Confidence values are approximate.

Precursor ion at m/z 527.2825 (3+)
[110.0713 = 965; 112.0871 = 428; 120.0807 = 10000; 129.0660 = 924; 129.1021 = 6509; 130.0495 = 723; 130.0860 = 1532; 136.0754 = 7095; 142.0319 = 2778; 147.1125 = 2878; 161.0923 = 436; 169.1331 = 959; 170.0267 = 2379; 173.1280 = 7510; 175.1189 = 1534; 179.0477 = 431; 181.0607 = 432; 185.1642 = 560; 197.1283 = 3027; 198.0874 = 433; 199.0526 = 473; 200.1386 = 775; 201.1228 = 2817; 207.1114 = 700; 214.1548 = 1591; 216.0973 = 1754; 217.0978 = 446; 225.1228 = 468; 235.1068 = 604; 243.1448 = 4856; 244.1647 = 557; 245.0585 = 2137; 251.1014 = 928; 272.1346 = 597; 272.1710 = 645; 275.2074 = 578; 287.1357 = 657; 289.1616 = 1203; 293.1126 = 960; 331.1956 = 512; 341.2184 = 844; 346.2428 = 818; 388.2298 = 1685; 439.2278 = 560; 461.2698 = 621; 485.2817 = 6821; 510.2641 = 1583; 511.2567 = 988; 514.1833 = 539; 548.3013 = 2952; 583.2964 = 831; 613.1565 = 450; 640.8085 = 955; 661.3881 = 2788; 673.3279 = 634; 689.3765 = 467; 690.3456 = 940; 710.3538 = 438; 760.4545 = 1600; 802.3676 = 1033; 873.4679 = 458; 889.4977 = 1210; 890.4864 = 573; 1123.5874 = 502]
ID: QISQAYEVLSDAKK
Probability: 99%
Calculated monoisotopic mass: 1578.8253 Da
Mass error: +0.2 ppm
Explained intensity: 35%
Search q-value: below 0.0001
Source protein: DnaJ homolog subfamily A member 1 (DNAJA1, P31689)
Residues: 47-60
Protein's organism: Homo sapiens
Marked peaks: 147.1125 = y1 | 275.2074 = y2 | 346.2428 = y3 | 461.2698 = y4 | 548.3013 = y5 | 661.3881 = y6 | 331.1956 = y6++ | 760.4545 = y7 | 889.4977 = y8 | 1123.5874 = y10 | 129.1021 = y1-H2O | 130.0860 = y1-NH3 | 225.1228 = b2-NH3 | 439.2278 = b4-H2O | 510.2641 = b5-H2O | 511.2567 = b5-NH3 | 673.3279 = b6-H2O | 802.3676 = b7-H2O | 214.1548 = a2 | 287.1357 = int SQA | 136.0754 = immonium Y

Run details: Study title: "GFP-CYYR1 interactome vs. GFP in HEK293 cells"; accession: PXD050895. Sample organism: Homo sapiens. The sample: strain: HEK293; material: cell lysate; extract: GFP-Trap affinity pull-down. Proteins were subjected to digestion with trypsin. Instrument: Q Exactive HF-X, HCD.